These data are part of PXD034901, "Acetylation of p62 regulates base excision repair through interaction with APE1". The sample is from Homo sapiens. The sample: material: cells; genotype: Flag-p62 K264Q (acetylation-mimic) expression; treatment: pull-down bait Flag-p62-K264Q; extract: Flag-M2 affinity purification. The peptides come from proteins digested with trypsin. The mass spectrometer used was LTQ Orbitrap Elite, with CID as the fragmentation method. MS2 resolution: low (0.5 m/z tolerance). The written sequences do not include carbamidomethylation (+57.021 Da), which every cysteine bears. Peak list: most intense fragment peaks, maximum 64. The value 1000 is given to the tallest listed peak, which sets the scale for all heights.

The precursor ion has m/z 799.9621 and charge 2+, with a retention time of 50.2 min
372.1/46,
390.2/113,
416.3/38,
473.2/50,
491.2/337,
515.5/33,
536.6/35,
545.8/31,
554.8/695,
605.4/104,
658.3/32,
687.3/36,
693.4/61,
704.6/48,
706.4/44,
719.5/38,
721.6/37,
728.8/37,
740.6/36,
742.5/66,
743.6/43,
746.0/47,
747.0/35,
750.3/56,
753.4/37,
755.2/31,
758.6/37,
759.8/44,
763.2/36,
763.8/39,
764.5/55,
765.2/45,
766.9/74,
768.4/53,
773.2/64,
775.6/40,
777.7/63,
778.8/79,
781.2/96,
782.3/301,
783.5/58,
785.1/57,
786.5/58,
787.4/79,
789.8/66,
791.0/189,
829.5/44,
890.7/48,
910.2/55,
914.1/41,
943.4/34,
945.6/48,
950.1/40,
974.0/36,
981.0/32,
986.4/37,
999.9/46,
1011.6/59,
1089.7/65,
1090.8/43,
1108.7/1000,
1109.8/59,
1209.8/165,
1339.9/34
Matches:
1) [Formyl]-FTITPPTAQVVGVLK (85%)
2) something unlisted (15%)
Monoisotopic mass: 1597.9079 Da; Precursor mass error: +1.1 ppm; Species: Homo sapiens; Residues whose order the peaks leave open: F1-I3, P6-T7, Q9-V10, G12-K15
Labelled peaks:
372.1 → b3-H2O
390.2 → b3
416.3 → y4
473.2 → b4-H2O
491.2 → b4
515.5 → y5
554.8 → y11^2
605.4 → y12^2
742.5 → y7
768.4 → b7-H2O
786.5 → b7
791.0 → prec-H2O^2
829.5 → a8
1011.6 → y10
1108.7 → y11
1109.8 → y11 isotope
1209.8 → y12